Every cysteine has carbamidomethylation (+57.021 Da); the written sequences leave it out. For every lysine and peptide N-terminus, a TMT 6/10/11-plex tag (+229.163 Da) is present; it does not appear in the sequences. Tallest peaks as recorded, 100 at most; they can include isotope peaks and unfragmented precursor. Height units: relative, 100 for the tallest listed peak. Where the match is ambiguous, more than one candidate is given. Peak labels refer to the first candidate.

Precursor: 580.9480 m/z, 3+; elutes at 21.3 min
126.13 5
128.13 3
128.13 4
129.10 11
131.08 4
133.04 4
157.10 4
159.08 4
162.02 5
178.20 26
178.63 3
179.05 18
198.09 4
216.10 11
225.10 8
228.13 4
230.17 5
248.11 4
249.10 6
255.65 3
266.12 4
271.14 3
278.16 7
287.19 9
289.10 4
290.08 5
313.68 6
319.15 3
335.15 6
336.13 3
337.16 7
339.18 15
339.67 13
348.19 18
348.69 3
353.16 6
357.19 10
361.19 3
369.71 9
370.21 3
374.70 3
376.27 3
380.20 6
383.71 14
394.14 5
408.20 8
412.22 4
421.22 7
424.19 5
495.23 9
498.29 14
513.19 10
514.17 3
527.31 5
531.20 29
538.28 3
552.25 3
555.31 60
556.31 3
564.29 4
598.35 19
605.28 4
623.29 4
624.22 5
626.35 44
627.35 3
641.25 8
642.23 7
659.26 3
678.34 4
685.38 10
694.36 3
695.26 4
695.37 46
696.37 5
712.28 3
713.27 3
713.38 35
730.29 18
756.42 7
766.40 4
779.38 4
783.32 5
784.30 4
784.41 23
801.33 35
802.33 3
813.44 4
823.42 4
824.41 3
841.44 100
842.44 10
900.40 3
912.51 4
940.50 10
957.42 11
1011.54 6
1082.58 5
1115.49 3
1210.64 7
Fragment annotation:
ion	m/z
y1	179.05
y3	394.14
y4	531.20
y5	659.26
y6	730.29
y7	801.33
y8	900.40
y9	957.42
y11	1115.49
b1	287.19
b3	498.29
b4	555.31
b5	626.35
b6	713.38
b7	784.41
b8	841.44
b9	940.50
b10	1011.54
b11	1082.58
b12	1210.64
y2-18	289.10
y2-17	290.08
y4-18	513.19
y4-17	514.17
y5-18	641.25
y5-17	642.23
y6-18	712.28
y6-17	713.27
y7-18	783.32
y7-17	784.30
b4-17	538.28
b6-18	695.37
b7-18	766.40
b8-18	823.42
b8-17	824.41
a4	527.31
a5	598.35
a6	685.38
a7	756.42
a8	813.44
a9	912.51
internal GV-28	129.10
internal AS-28	131.08
internal GV	157.10
internal AS	159.08
internal SQ-18	198.09
internal SQ	216.10
internal HS	225.10
internal AGV	228.13
internal QH	266.12
internal AAQ	271.14
internal QHS-18	335.15
internal AQH	337.16
internal QHS	353.16
internal VAAQ	370.21
internal AAQH	408.20
internal AQHS	424.19
C(cam) immonium	133.04
intact tag	230.17
reporter	126.13
reporter	128.13
reporter	128.13
b4 M+1	556.31
b5 M+1	627.35
b6-18 M+1	696.37
y7 M+1	802.33
b8 M+1	842.44
Top candidate: GPNGASAGVAAQHSQC
Reliability: confident, 99%
Calculated mass: 1739.8212 Da
Source protein: Pyruvate dehydrogenase E1 component subunit beta, mitochondrial (Pdhb, Q9D051)
Species: Mus musculus
Measured neutral mass: 1739.822 Da
Cleavage: one end was not made by the enzyme
Order taken from the database: P2-N3, S14-Q15

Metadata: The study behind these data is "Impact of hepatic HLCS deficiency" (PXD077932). The sample under study is from Mus musculus. Conditions of this sample: run type: fraction series; material: liver; genotype: Hlcs floxed; time: 24 h fasted; tmt mix: eGFP-injected control and iCre-injected Hlcs liver knockout; fraction: 9. Proteins were digested with trypsin. Mass spectrometer Orbitrap Fusion Lumos, fragmentation HCD.